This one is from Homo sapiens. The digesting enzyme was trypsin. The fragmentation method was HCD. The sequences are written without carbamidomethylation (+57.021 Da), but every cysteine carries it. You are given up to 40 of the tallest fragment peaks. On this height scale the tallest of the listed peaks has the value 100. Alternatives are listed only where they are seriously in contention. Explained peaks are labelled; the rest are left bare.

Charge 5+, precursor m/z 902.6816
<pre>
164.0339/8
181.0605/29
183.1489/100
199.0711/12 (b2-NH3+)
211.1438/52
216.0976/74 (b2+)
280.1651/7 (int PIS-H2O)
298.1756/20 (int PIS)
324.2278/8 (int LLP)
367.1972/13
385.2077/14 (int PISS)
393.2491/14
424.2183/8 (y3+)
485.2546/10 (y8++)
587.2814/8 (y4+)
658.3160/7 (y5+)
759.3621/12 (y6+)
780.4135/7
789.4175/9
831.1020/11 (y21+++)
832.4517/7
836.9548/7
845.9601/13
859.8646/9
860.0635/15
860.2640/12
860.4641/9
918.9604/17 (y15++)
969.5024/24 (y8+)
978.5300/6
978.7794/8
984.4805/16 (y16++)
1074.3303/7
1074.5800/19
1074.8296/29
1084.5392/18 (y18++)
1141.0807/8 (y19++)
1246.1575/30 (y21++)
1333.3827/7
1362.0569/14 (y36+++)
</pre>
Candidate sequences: {"SQPISSPVILQFGHAETLLPLLSLMGYFKDKEPLTAYNYK": "90%"}
PTMs: none
Calculated mass: 4508.3705 Da
Mass error: +0.2 ppm
Share of listed intensity explained: 46%
Precursor neutral mass: 4508.372 Da